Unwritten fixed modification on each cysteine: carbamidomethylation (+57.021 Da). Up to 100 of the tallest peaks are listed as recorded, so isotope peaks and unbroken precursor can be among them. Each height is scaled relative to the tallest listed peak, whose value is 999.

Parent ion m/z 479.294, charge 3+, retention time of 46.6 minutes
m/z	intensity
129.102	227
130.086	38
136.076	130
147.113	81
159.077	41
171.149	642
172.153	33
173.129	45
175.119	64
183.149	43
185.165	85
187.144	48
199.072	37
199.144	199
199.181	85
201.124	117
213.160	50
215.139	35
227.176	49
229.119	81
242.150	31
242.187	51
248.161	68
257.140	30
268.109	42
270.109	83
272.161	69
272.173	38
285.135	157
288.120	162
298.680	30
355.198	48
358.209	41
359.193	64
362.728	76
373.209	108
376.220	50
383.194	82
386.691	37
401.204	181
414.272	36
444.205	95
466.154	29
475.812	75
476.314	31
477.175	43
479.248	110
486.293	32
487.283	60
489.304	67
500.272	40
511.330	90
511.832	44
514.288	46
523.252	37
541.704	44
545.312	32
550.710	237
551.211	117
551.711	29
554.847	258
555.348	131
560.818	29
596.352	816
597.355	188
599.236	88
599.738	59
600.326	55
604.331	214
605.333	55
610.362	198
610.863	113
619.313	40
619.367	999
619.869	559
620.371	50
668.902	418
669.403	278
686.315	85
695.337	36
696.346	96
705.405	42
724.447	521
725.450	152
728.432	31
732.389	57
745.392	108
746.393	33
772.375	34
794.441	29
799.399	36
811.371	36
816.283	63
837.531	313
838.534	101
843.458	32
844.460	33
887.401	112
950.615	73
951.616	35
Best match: VVESALIKPINPR (confident)
PTMs: none
Theoretical neutral mass: 1434.8558 Da
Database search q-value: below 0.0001
Explained peaks:
| m/z | ion |
|---|---|
| 175.119 | y1 |
| 272.173 | y2 |
| 596.352 | y5 |
| 298.680 | y5(2+) |
| 724.447 | y6 |
| 362.728 | y6(2+) |
| 837.531 | y7 |
| 950.615 | y8 |
| 475.812 | y8(2+) |
| 511.330 | y9(2+) |
| 554.847 | y10(2+) |
| 619.367 | y11(2+) |
| 668.902 | y12(2+) |
| 199.144 | b2 |
| 610.362 | y11-H2O(2+) |
| 171.149 | a2 |
| 199.181 | int LI-CO |
| 201.124 | int VE-CO |
| 227.176 | int LI |
| 229.119 | int VE |
| 242.187 | int IK |
| 270.109 | int ESA-H2O |
| 288.120 | int ESA |
| 401.204 | int ESAL |
| 172.153 | a2+i |
| 476.314 | y8(2+)+i |
| 511.832 | y9(2+)+i |
| 555.348 | y10(2+)+i |
| 597.355 | y5+i |
| 610.863 | y11-H2O(2+)+i |
| 619.869 | y11(2+)+i |
| 620.371 | y11(2+)+2i |
| 669.403 | y12(2+)+i |
| 725.450 | y6+i |
| 838.534 | y7+i |
| 951.616 | y8+i |
Looks chimeric with: SAIYGFGDK, charge 2, m/z 479.24; its peaks: y1 147.113, b2 159.077, b3 272.161, y5 523.252, y6 686.315, y7 799.399

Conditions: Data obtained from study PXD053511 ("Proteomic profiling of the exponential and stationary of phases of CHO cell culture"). Sample origin: Cricetulus griseus. Digestion enzyme: trypsin. MS/MS on Orbitrap Eclipse, fragmentation by HCD.